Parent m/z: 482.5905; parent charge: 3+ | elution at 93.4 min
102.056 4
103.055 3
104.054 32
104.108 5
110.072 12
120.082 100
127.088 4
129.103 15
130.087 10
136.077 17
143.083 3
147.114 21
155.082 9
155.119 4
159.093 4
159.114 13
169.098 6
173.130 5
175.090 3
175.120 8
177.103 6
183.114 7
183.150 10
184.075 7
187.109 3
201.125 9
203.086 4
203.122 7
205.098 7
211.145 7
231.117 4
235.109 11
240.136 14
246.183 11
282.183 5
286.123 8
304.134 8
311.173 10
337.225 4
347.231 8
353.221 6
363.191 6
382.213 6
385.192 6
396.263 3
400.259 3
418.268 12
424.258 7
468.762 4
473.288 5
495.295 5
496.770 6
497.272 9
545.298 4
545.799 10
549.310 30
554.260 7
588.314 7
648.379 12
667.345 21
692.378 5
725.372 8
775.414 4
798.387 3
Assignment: LPAAAAGDMVMATVK
Certainty: 0.99
Elemental formula: C62H108N16O19S2
Explained intensity: 45%
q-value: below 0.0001
Source protein: Large ribosomal subunit protein uL14 (RPL23A, A0A1D8PPT5)
Precursor neutral mass: 1444.750 Da
Stretches of unproven order: L1-P2, G7-D8
What each peak is:
104.054,immonium M
549.310,y5
147.114,y1
667.345,b8
129.103,y1-18
240.136,PAA internal
648.379,y6
418.268,y4
246.183,y2
183.150,a2
130.087,y1-17
311.173,PAAA internal
201.125,y4-17(2+)
286.123,MAT-18 internal
304.134,MAT internal
347.231,y3
211.145,b2
424.258,b5
353.221,b4
382.213,PAAAA internal
282.183,b3
495.295,b6
396.263,a5
400.259,y4-18
798.387,b9

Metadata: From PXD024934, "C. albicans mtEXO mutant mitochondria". In terms of species, the sample is from Candida albicans. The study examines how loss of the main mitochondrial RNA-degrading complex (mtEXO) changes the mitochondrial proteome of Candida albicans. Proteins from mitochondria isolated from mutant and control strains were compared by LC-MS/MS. Sample conditions: material: isolated mitochondria; extract: FASP trypsin digest. Digestion was done with trypsin. Instrument: LTQ Orbitrap Elite (fragmentation by HCD).